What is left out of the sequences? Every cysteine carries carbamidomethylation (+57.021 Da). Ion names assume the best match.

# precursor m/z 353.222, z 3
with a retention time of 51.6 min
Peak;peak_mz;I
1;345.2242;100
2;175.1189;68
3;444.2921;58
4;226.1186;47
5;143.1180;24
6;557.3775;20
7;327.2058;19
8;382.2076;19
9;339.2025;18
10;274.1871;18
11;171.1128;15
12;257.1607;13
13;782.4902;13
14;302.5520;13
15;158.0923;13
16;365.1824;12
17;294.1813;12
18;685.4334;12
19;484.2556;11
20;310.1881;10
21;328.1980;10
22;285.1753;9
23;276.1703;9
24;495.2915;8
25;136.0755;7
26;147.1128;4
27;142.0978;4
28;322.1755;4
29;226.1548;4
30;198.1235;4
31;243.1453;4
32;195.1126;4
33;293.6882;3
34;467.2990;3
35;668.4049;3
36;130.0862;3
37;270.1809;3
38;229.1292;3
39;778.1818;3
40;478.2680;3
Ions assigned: y1 +R at 175.12, y2 +V at 274.19, y3 +A at 345.22, y4 +V at 444.29, y5 +L at 557.38, y6 +Q at 685.43, y7 +P at 782.49, b2 +FK at 276.17, y1-NH3 at 158.09, y2-NH3 at 257.16, y3-NH3 at 328.20, y6-NH3 at 668.40, b4-NH3 at 484.26, internal VA-CO at 143.12, internal VA at 171.11, internal PQ-CO at 198.12, internal PQ at 226.12, internal KP at 226.15, internal VAV at 270.18, internal PQL at 339.20, internal KPQL at 467.30
Assignment: FKPQLVAVR - very strong
Mods: none
Calculated mass: 1056.6444 Da
Intensity explained: 76%
Backbone bonds with an ion: 7 of 8
Protein match: 1-deoxy-D-xylulose-5-phosphate reductoisomerase (KK1_027159, A0A151S841)
Location: 123-131
Organism: Cajanus cajan
Measured neutral mass: 1056.644 Da

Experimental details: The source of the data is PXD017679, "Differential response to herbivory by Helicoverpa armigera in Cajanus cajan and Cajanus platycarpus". Sample from Cajanus cajan. Sample details: material: leaf. Enzyme: trypsin. Acquisition was done on Q Exactive HF.